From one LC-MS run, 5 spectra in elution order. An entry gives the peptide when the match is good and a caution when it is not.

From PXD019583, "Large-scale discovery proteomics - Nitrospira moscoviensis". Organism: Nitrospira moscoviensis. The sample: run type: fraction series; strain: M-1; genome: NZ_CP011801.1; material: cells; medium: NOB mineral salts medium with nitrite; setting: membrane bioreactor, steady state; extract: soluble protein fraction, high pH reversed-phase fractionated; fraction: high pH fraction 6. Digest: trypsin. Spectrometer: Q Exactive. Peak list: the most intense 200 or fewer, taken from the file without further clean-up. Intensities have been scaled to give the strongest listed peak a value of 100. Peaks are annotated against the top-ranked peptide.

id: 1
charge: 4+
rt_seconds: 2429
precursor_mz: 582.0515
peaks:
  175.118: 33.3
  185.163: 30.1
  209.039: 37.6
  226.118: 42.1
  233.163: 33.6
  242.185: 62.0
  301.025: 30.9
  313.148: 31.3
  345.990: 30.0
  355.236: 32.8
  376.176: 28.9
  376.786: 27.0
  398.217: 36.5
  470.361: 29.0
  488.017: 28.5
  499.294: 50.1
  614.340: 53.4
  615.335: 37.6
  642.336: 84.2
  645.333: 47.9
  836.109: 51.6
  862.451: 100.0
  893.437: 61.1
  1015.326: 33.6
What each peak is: y1 at 175.118, b4 at 398.217, y5 at 499.294, a6 at 614.340, b6 at 642.336, y13 2+ at 645.333, y8 at 862.451
Proposed peptides: {"RSPGPFPQPAPSATAPHEPGVAR picked at isotope +1": "good"}
Modifications: none
Chemical formula: C103H158N32O30
Theoretical neutral mass: 2323.1822 Da
Explained intensity: 39%
Backbone bonds with an ion: 6 of 22
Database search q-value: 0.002
Neutral mass: 2324.177 Da (M+1 peak)

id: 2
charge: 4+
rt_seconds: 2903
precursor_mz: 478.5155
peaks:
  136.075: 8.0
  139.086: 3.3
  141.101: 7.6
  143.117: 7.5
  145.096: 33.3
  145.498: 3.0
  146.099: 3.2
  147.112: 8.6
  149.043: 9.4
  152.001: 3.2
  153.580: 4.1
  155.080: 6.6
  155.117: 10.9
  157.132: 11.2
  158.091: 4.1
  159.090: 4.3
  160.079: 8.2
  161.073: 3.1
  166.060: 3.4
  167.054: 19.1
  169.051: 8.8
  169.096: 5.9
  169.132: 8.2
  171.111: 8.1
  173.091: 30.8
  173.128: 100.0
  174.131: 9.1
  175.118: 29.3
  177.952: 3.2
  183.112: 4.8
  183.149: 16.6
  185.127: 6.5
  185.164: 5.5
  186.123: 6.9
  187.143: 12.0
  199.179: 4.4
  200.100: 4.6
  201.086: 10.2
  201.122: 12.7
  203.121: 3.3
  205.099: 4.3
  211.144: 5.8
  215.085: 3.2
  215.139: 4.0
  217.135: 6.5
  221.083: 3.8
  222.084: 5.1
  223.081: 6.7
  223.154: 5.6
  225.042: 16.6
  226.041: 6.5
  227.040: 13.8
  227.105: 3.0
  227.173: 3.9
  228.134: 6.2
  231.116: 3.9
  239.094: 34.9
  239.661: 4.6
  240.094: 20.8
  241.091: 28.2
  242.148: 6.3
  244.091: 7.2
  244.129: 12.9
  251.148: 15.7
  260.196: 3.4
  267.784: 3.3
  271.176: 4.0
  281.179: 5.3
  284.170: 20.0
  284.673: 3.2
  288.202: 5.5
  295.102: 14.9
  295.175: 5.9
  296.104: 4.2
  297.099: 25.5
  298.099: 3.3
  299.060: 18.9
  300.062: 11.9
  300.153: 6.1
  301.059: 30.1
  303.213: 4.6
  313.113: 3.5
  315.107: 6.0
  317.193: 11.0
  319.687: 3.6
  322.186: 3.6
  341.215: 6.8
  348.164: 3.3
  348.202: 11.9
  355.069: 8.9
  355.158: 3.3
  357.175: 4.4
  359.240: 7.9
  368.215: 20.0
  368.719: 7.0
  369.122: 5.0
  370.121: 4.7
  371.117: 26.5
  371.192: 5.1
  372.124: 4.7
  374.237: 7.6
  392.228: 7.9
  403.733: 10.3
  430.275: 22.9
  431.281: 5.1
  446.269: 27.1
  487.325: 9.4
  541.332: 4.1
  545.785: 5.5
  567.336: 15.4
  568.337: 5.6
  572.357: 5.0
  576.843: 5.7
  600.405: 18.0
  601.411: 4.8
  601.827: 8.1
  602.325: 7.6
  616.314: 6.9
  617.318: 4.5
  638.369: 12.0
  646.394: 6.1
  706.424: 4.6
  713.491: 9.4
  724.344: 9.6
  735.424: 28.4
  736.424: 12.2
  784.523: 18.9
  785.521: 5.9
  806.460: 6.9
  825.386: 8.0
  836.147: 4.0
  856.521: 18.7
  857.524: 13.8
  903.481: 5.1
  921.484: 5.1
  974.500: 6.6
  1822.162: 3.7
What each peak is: y1-NH3 at 158.091, a2 at 173.128, a2 isotope at 174.131, y1 at 175.118, b2-H2O at 183.112, int. AGA at 200.100, b2 at 201.122, int. GAD at 244.091, y5 2+ at 284.170, y5 2+ isotope at 284.673, y3 at 317.193, y6 2+ at 319.687, int. AHL at 322.186, int. PLH at 348.202, int. ADAP at 355.158, y7 2+ at 368.215, y7 2+ isotope at 368.719, y8 2+ at 403.733, y4 at 430.275, y4 isotope at 431.281, y5 at 567.336, y5 isotope at 568.337, y13-NH3 2+ at 616.314, y6 at 638.369, y7 at 735.424, y7 isotope at 736.424, y8 at 806.460, y9-H2O at 903.481, y9 at 921.484
Proposed peptides: {"SLPLHLQAGADAPAHLAAR picked at isotope +2": "firm"}
Modifications: none
Chemical formula: C84H137N27O24
Theoretical neutral mass: 1908.0330 Da
Explained intensity: 29%
Backbone bonds with an ion: 9 of 18
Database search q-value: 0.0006
Neutral mass: 1910.033 Da (M+2 peak)

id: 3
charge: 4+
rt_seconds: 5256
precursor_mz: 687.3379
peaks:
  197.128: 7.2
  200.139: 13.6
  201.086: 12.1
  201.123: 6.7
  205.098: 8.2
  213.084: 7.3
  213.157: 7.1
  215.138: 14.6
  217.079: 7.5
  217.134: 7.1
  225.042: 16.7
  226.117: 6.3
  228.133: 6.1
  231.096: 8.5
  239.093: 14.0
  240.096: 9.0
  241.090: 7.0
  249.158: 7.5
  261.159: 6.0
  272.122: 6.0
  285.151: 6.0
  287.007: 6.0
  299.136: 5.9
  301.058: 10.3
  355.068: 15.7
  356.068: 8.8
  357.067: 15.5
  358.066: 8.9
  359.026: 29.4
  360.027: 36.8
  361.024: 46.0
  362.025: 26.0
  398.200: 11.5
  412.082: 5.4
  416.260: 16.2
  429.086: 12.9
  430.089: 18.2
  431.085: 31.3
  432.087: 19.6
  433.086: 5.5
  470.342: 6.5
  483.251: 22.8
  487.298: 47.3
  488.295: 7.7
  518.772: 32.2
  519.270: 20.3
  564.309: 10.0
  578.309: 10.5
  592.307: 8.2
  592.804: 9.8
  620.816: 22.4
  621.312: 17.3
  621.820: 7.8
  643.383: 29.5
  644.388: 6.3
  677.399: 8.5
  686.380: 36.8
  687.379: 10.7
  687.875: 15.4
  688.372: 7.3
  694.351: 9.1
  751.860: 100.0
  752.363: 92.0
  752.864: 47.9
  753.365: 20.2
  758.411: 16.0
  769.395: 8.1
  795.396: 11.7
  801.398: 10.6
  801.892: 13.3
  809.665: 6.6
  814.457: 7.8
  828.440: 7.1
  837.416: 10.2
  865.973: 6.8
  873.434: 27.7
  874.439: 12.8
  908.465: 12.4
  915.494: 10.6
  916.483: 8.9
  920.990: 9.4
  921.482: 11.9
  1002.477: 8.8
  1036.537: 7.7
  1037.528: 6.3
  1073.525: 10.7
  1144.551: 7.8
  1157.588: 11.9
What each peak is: int. AE at 201.086, int. FG at 205.098, int. GVA at 228.133, int. AAE at 272.122, b6 2+ at 398.200, y4 at 416.260, b8 2+ at 483.251, y5 at 487.298, b9 2+ at 518.772, b9 2+ isotope at 519.270, b10 2+ at 592.307, b10 2+ isotope at 592.804, b11 2+ at 620.816, b11 2+ isotope at 621.312, b11 2+ 2nd isotope at 621.820, y7 at 643.383, y7 isotope at 644.388, b12 2+ at 694.351, b13 2+ at 751.860, b13 2+ isotope at 752.363, b13 2+ 2nd isotope at 752.864, b13 2+ 3rd isotope at 753.365, y8 at 758.411, b6 at 795.396, b14 2+ at 801.398, b14 2+ isotope at 801.892, y9 at 873.434, y9 isotope at 874.439, b7 at 908.465, y10 at 1002.477, b9 at 1036.537, y11 at 1073.525, y12 at 1144.551
Proposed peptides: {"RLLC(cam)DHLGAFGFDVAAEDN(deam)GVAGLAR picked at isotope +1": "good"}
Modifications: carbamidomethylation on C4 and deamidation on N19
Chemical formula: C119H185N35O38S
Theoretical neutral mass: 2744.3340 Da
Explained intensity: 51%
Backbone bonds with an ion: 16 of 25
Neutral mass: 2745.322 Da (M+1 peak)

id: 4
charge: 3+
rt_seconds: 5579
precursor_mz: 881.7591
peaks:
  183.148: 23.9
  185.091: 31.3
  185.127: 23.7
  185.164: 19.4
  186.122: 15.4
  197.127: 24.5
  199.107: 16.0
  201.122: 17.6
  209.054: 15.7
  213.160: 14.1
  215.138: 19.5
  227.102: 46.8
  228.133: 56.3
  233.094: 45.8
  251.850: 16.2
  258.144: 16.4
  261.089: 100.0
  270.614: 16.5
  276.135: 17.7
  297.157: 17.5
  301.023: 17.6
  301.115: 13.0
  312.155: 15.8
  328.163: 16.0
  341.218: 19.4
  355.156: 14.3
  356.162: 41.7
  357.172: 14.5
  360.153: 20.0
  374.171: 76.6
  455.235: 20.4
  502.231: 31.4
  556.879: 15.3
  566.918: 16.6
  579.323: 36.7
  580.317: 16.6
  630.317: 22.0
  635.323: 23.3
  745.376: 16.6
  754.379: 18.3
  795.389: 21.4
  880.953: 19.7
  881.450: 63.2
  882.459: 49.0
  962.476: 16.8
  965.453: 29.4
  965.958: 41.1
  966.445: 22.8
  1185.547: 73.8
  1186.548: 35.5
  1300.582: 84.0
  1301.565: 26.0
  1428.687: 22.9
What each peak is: int. IV-CO at 185.164, int. PE-CO at 199.107, int. IV at 213.160, int. PE at 227.102, int. VQ at 228.133, a2 at 233.094, b2 at 261.089, int. FQ at 276.135, int. IVQ at 341.218, b3-H2O at 356.162, b3 at 374.171, b4-H2O at 455.235, int. PEFQ at 502.231, y4 at 579.323, y6 at 795.389, y16 2+ at 965.453, y16 2+ isotope at 965.958, y10 at 1185.547, y10 isotope at 1186.548, y11 at 1300.582, y12 at 1428.687
Proposed peptides: {"EMIVQIPEFQKN(deam)GAFDTDLYQR": "good"}
Modifications: deamidation on N12
Chemical formula: C118H179N29O38S
Theoretical neutral mass: 2642.2687 Da
Explained intensity: 56%
Backbone bonds with an ion: 8 of 21
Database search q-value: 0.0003
Neutral mass: 2642.255 Da

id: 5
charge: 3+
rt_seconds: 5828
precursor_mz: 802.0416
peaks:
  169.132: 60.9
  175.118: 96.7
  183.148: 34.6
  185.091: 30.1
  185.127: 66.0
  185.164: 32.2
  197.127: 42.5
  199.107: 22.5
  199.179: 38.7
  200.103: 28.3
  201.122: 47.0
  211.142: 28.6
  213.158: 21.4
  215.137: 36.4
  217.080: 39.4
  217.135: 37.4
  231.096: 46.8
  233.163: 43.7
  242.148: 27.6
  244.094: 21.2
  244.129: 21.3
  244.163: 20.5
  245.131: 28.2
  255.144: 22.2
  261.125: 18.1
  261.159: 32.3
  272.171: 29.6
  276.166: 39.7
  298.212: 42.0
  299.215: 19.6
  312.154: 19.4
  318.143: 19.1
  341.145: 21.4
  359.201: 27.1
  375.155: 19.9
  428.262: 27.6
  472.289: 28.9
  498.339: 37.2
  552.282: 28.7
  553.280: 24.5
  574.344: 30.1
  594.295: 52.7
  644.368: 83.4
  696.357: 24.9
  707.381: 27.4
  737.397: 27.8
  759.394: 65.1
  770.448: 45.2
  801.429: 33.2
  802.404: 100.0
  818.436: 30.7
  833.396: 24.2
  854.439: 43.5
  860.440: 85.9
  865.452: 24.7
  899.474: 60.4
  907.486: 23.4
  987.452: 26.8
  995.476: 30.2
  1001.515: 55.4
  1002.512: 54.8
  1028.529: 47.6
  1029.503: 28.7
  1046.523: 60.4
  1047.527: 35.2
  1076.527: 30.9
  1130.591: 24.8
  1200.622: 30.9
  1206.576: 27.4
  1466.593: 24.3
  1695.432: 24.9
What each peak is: y1 at 175.118, y2-NH3 at 255.144, y2 at 272.171, y3 at 359.201, y4 at 472.289, y6 at 644.368, y7 at 759.394, y8 at 860.440, y9 at 1046.523, y9 isotope at 1047.527
Proposed peptides: {"MTDYDKLTM(ox)EIWTDATISPR picked at isotope +1": "fair", "M(ox)TDYDKLTMEIWTDATISPR picked at isotope +1": "speculative"}
Neutral mass: 2403.103 Da (M+1 peak)